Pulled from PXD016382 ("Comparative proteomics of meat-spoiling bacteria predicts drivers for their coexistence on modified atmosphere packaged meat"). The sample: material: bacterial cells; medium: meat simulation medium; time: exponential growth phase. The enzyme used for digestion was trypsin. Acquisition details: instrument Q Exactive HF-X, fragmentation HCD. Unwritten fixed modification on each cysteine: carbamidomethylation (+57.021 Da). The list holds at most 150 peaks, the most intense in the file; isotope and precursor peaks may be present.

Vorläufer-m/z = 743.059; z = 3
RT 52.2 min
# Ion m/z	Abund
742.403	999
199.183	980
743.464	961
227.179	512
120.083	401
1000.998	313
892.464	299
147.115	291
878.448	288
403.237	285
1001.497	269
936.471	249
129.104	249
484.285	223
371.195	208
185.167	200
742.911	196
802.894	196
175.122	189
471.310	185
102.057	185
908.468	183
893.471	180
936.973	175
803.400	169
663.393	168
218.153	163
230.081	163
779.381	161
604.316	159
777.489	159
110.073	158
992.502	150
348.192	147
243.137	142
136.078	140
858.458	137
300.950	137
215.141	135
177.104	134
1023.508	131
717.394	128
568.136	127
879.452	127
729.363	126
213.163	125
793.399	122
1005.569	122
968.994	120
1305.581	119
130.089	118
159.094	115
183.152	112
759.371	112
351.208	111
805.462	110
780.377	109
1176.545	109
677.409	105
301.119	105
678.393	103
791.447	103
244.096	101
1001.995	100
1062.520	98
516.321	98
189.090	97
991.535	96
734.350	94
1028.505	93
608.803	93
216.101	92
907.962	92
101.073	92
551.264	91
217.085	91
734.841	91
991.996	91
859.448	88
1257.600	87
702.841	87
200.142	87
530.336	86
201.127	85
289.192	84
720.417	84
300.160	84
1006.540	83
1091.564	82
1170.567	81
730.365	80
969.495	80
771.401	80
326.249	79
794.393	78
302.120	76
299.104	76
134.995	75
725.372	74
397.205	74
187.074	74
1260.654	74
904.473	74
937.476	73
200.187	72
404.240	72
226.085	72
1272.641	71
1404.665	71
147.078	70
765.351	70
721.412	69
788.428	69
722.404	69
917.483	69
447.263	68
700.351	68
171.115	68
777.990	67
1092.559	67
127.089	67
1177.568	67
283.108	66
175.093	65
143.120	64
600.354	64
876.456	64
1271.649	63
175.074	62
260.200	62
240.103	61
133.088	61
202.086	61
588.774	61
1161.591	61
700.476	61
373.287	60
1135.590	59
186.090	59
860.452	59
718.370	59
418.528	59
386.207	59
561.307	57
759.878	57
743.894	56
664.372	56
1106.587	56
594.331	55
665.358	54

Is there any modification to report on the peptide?
Yes - oxidation on M12.

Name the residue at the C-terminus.
Arginine, written R.

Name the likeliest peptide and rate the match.
LLEGPISLVEGM[Oxidation]ENEEPAKR, 99%

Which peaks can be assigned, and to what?
- imm(E), 102.057
- y1, 175.122
- a2, 199.183
- a2 13C, 200.187
- b2, 227.179
- int(LEG), 300.160
- y4, 471.310
- y9-H2O++, 551.264
- y10++, 588.774
- y5, 600.354
- y12++, 702.841
- y13++, 759.371
- y13++ 13C, 759.878
- y14++, 802.894
- y14++ 13C, 803.400
- y15++, 859.448
- y17-CH4SO++, 904.473
- y16++, 907.962
- y16++ 13C, 908.468
- y17++, 936.471
- y17++ 13C, 936.973
- y17++ 13C2, 937.476
- y18-CH4SO++, 968.994
- y18-CH4SO++ 13C, 969.495
- y18-H2O++, 991.996
- y18-H2O++ 13C, 992.502
- y18++, 1000.998
- y18++ 13C, 1001.497
- y18++ 13C2, 1001.995
- y10, 1176.545
- y11, 1305.581
- y12, 1404.665

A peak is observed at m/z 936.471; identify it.
The peak at m/z 936.471 belongs to y17++, i.e. the last 17 residues (GPISLVEGMENEEPAKR), charge 2+.

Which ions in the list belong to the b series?
b2.